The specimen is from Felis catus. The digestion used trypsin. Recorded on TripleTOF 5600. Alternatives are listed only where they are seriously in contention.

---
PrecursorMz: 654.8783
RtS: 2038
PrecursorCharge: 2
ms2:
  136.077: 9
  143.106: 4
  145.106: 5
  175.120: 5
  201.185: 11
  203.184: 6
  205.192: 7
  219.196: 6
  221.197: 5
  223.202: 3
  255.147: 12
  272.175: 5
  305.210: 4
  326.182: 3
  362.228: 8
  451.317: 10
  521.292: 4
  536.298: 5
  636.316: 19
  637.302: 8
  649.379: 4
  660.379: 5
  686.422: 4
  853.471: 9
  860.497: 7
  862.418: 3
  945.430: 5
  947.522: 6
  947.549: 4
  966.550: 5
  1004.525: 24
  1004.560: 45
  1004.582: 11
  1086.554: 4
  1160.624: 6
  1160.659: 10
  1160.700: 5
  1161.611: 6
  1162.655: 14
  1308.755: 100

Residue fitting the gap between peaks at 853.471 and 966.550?
The spacing of 113.079 matches leucine or isoleucine (L/I), whose residue mass is 113.084.

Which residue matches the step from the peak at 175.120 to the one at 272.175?
Gap 97.055: proline (P), residue mass 97.053.

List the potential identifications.
(+304.21)-GSSIFGLAPR - 99%

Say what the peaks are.
175.120 y1; 272.175 y2; 660.379 y6; 860.497 y8; 947.522 y9; 362.228 b1; 536.298 b3; 649.379 b4; 853.471 b6; 966.550 b7; 255.147 y2-NH3; 326.182 y3-NH3; 1308.755 prec; 305.210 whole tag

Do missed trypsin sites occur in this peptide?
None present.

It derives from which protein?
Alkaline phosphatase (ALPI, A0ABI7ZB19), residues 391 to 400.